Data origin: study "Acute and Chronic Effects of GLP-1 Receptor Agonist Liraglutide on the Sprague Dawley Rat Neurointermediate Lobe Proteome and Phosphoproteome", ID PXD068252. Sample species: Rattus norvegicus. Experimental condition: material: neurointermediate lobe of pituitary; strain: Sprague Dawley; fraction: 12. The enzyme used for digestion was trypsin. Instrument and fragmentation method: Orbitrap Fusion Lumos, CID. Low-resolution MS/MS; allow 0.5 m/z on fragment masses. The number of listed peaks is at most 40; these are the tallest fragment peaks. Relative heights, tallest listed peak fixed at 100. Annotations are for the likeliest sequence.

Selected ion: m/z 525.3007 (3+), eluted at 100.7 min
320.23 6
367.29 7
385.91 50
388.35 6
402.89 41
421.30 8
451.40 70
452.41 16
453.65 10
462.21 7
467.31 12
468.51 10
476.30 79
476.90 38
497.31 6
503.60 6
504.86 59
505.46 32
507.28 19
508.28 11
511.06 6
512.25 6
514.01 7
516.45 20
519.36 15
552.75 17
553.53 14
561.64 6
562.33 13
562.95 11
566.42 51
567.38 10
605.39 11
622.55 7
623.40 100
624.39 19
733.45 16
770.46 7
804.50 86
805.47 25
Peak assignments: 623.40 [y3], 804.50 [b4], 476.30 [b5++], 451.40 [y1], 504.86 [b6++], 566.42 [y2], 385.91 [y4++], 402.89 [b4++], 805.47 [b4 13C], 624.39 [y3 13C], 733.45 [b3], 452.41 [y1 13C], 519.36 [precursor-H2O+++], 562.33 [b7++], 467.31 [b5-H2O++], 605.39 [y3-H2O], 567.38 [y2 13C], 421.30 [y5++], 367.29 [b3++], 770.46 [y4]
Suggested sequence: (+304.21)-LWEAFGDK(+304.21) (0.99)
PTMs: a TMTpro tag on the N-terminus and a TMTpro tag on K8
Elemental formula: C62[13C]14H114N12[15N]4O19
Calculated monoisotopic mass: 1572.8797 Da
Mass error: +0.3 ppm
Cleavages seen: 5 of 7
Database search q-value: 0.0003
Observed mass: 1572.880 Da
Residues whose order the peaks leave open: L1-E3